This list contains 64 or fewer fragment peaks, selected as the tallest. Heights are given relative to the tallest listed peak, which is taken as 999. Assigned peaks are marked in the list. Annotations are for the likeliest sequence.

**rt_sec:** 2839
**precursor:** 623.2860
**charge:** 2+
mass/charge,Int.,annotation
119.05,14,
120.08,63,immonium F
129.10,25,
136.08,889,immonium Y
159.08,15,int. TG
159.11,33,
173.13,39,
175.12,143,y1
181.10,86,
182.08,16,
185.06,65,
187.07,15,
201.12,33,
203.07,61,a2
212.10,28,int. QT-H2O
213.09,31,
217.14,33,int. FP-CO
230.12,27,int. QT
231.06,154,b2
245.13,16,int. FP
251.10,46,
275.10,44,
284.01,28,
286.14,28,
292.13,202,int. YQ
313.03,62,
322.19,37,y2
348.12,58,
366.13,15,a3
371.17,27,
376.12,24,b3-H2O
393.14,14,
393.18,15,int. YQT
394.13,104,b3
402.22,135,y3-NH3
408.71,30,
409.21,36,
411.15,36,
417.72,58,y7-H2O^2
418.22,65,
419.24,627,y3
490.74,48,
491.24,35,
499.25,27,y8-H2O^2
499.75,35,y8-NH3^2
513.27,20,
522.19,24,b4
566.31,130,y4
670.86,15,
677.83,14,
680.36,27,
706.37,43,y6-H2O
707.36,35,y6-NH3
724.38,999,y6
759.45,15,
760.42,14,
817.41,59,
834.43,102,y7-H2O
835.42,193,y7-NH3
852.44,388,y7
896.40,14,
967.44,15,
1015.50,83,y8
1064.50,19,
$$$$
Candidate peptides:
#1 DDYQTGFPFR (prob. 0.99)
Theoretical neutral mass: 1244.5462 Da
Explained intensity: 81%
Bond coverage: 7 of 9
Protein's organism: Homo sapiens
Observed mass: 1244.557 Da
Order taken from the database: T5-G6

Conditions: The sample comes from Homo sapiens. Note that fragmentation was by HCD.